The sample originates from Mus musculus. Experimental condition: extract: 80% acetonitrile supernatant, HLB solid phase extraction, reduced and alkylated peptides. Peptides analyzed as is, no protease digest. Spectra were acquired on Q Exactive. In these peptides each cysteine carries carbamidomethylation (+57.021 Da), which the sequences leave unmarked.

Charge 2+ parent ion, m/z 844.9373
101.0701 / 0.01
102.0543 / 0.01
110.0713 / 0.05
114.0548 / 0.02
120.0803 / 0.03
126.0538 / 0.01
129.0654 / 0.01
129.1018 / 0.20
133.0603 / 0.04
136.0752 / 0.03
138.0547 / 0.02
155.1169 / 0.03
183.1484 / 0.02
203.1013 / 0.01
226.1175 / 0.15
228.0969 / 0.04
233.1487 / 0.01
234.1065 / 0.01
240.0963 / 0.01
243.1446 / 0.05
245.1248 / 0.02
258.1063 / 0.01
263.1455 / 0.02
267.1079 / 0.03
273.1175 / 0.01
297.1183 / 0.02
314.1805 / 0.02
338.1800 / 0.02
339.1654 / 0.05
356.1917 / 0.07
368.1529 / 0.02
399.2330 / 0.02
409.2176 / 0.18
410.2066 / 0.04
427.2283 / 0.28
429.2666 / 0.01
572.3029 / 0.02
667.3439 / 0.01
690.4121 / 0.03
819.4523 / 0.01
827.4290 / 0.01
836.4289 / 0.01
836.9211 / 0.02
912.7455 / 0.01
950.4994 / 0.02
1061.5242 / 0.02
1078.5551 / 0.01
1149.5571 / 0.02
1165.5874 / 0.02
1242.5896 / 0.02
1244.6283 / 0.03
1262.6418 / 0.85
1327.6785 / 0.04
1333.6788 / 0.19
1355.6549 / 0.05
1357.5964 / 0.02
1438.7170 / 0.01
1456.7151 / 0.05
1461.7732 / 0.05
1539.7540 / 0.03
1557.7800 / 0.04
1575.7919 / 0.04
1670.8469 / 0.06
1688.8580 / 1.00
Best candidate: [+42.0106]-ANKAPSQMERSITTI 0.99
Mods: acetylation on the N-terminus
Elemental formula: C70H121N21O25S
Precursor error: +2.2 ppm
Matched intensity: 79%
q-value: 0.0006
From protein: Protein S100-A9 (S100a9, P31725)
Organism: Mus musculus
Measured neutral mass: 1687.860 Da
Residues the ladder does not order: R10-S11
Annotation:
  101.0701 imm Q
  102.0543 imm E
  114.0548 b1
  203.1013 TT internal
  228.0969 b2
  233.1487 y2
  243.1446 NK internal
  314.1805 NKA internal
  338.1800 b3-H2O
  339.1654 b3-NH3
  356.1917 b3
  399.2330 a4
  409.2176 b4-H2O
  410.2066 b4-NH3
  427.2283 b4
  429.2666 y4-H2O
  667.3439 y12 2+
  690.4121 y6
  819.4523 y7
  836.4289 prec-NH3 2+
  950.4994 y8
  1061.5242 y9-NH3
  1078.5551 y9
  1165.5874 y10
  1242.5896 b11
  1244.6283 y11-H2O
  1262.6418 y11
  1327.6785 a12
  1333.6788 y12
  1355.6549 b12
  1438.7170 b13-H2O
  1456.7151 b13
  1461.7732 y13
  1539.7540 b14-H2O
  1557.7800 b14
  1575.7919 y14
  1688.8580 prec